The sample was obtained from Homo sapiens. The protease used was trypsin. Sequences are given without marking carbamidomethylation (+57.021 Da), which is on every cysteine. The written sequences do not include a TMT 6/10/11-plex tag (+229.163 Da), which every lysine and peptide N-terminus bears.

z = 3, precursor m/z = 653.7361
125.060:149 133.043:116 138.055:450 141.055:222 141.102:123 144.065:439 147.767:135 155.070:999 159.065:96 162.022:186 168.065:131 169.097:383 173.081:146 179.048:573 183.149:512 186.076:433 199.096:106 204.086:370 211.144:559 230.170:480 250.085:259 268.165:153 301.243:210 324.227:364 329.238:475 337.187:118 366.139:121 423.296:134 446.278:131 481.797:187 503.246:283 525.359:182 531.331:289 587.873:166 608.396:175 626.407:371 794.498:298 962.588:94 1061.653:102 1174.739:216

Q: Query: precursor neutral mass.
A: 1958.186 Da, i.e. (m/z − 1.00728) × 3.

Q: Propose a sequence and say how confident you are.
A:
1. VPVTPAPAVIPILVIAC - secure, 99%

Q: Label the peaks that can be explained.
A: 133.04 (Imm-C(cam)) | 179.05 (y1) | 230.17 (whole tag) | 250.09 (y2) | 268.17 (internal PAV) | 301.24 (a1) | 324.23 (internal IPI) | 329.24 (b1) | 337.19 (internal PAPA) | 423.30 (internal VIPI) | 525.36 (b3) | 608.40 (b4-H2O) | 626.41 (b4) | 794.50 (b6) | 962.59 (b8) | 1061.65 (b9) | 1174.74 (b10)

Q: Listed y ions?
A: y1 and y2.

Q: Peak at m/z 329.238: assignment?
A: m/z: 329.238 | Ion: b1 | Description: the first residue (V), charge 1+

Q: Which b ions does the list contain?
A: b1, b3, b4, b6, b8, b9 and b10.

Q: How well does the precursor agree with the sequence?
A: The calculated m/z comes out at 653.7353, for an error of +1.2 ppm.